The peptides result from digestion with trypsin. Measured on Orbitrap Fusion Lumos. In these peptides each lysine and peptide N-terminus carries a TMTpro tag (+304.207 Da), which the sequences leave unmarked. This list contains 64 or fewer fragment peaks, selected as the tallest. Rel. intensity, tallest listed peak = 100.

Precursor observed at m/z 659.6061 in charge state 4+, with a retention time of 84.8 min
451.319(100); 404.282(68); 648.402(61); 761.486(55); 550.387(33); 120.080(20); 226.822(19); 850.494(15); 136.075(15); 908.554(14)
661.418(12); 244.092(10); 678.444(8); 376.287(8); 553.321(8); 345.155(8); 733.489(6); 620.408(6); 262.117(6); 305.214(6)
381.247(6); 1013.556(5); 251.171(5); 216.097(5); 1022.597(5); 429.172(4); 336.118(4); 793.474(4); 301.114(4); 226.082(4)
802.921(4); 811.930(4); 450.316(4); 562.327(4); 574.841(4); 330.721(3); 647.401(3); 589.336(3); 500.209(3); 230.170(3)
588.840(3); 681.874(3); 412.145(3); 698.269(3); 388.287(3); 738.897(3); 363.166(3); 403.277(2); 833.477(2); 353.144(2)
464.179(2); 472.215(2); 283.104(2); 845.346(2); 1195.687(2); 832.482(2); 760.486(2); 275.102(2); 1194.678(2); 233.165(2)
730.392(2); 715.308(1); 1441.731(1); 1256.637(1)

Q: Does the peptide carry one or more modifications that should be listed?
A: None.

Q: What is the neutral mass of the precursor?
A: M = (m/z − 1.00728) × 4 = 2634.395 Da.

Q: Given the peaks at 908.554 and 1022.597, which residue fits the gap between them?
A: The spacing comes out at 114.043. That corresponds to asparagine (N), residue mass 114.043.

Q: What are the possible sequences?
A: VPFIFNTAGQNEYGDQVK
ID confidence: 99%
Lower-ranked matches: none

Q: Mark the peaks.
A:
120.08: F immonium
136.08: Y immonium
216.10: internal-NT
226.08: internal-NE-H2O
244.09: internal-NE
262.12: internal-FN
301.11: internal-GDQ
305.21: intact tag
336.12: internal-YGD
345.16: internal-FNT-H2O
363.17: internal-FNT
376.29: a1
404.28: b1
429.17: internal-GQNE
451.32: y1
464.18: internal-NEYG
550.39: y2
620.41: a3
648.40: b3
661.42: y3-NH3
678.44: y3
733.49: a4
761.49: b4
793.47: y4
832.48: y5-H2O
850.49: y5
908.55: b5
1013.56: y6
1022.60: b6
1194.68: b8
1195.69: b8 iso1
1256.64: y8
1441.73: y10

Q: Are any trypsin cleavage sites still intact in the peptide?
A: Missed sites: 0.

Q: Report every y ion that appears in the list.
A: y1, y2, y3, y4, y5, y6, y8 and y10.

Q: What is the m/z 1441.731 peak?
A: m/z: 1441.731 | Ion: y10 | Description: the last 10 residues (GQNEYGDQVK), charge 1+

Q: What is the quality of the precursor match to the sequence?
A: Compared with the calculated m/z (659.6058), the error amounts to +0.5 ppm.